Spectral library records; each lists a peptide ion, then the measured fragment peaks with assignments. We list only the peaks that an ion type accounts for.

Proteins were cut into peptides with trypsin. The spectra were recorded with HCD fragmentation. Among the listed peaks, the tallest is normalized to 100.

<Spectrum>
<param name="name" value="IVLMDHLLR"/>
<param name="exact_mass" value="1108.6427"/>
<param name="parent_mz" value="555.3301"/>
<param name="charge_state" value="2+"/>
<mzs>110.071 175.119 185.165 199.181 213.160 227.176 288.203 326.244 327.191 366.179 384.134 392.710 401.288 449.252 497.217 498.788 538.346 636.345 653.373 784.415 897.498 996.568</mzs>
<intensities>28 23 84 5 51 5 8 5 6 4 4 14 10 21 5 9 50 7 29 55 100 20</intensities>
<ann>"imm. H" "y1+" "a2+" "internal LL-CO" "b2+" "internal LL" "y2+" "b3+" "y5++" "internal DHL" "internal MDH" "y6++" "y3+" "y7++" "internal LMDH" "y8++" "y4+" "y5-NH3+" "y5+" "y6+" "y7+" "y8+"</ann>
</Spectrum>
Match confidence: secure, 99%

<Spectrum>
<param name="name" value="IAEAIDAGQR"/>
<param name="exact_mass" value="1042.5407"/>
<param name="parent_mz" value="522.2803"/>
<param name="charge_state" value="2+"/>
<mzs>102.055 157.134 158.093 175.119 185.129 272.124 314.171 431.238 546.264 659.347 730.385 859.428 930.458</mzs>
<intensities>46 50 15 46 48 42 23 59 48 43 66 65 100</intensities>
<ann>"imm. E" "a2+" "y1-NH3+" "y1+" "b2+" "internal AEA" "b3+" "y4+" "y5+" "y6+" "y7+" "y8+" "y9+"</ann>
</Spectrum>
Match confidence: secure, 99%

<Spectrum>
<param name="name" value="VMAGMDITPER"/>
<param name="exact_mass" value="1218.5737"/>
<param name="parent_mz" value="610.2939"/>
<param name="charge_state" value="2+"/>
<mzs>101.071 102.055 104.053 129.066 175.090 175.119 203.086 203.121 215.139 231.117 247.076 260.107 302.153 304.096 331.182 359.176 375.134 384.188 401.215 485.236 502.263 615.347 712.362 730.374 861.415 918.436 971.460 989.473 1120.514</mzs>
<intensities>3 6 15 2 5 16 5 70 10 28 3 8 3 3 2 2 7 11 17 2 15 31 2 33 12 47 2 100 13</intensities>
<ann>"internal AG-CO" "imm. E" "imm. M" "internal AG" "internal MA-CO" "y1+" "internal MA" "a2+" "internal IT" "b2+" "internal MD" "internal MAG" "b3+" "internal GMD" "a4+" "b4+" "internal AGMD" "y3-NH3+" "y3+" "y4-NH3+" "y4+" "y5+" "y6-H2O+" "y6+" "y7+" "y8+" "y9-H2O+" "y9+" "y10+"</ann>
</Spectrum>
Match confidence: secure, 99%

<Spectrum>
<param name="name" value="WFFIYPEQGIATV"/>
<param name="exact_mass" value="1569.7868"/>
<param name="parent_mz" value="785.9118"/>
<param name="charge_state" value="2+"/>
<mzs>100.076 101.071 118.086 120.081 136.076 143.118 145.097 159.092 171.113 173.092 186.088 199.108 201.124 219.134 227.103 233.165 242.150 258.109 261.159 267.149 272.161 277.155 290.171 295.144 299.171 306.160 334.155 355.161 370.210 390.167 408.230 412.183 424.224 442.266 481.223 518.225 525.267 566.311 570.325 571.292 594.308 596.304 729.374 757.371 796.422 814.429 959.486 977.494 983.466 1168.549</mzs>
<intensities>5 8 15 27 11 8 20 29 6 37 7 7 13 74 22 14 5 4 10 7 14 4 8 17 13 67 100 48 4 5 12 35 4 6 65 7 28 11 5 4 14 14 10 15 14 16 7 5 3 17</intensities>
<ann>"y1-H2O+" "imm. Q" "y1+" "imm. F" "imm. Y" "internal GI-CO" "internal AT-CO" "imm. W" "internal GI" "internal AT" "internal QG" "internal PE-CO" "y2-H2O+" "y2+" "internal PE" "internal FI-CO" "internal GIA" "internal EQ" "internal FI" "internal FF-CO" "y3-H2O+" "internal IY" "y3+" "internal FF" "internal QGI" "a2+" "b2+" "internal PEQ" "internal QGIA" "internal YPE" "internal FFI" "internal PEQG" "internal FIY" "y5-H2O+" "b3+" "internal YPEQ" "internal PEQGI" "a4+" "y6-H2O+" "internal FFIY" "b4+" "internal PEQGIA" "a5+" "b5+" "y8-H2O+" "y8+" "y9-H2O+" "y9+" "b7+" "b9+"</ann>
</Spectrum>
Match confidence: probable, 90%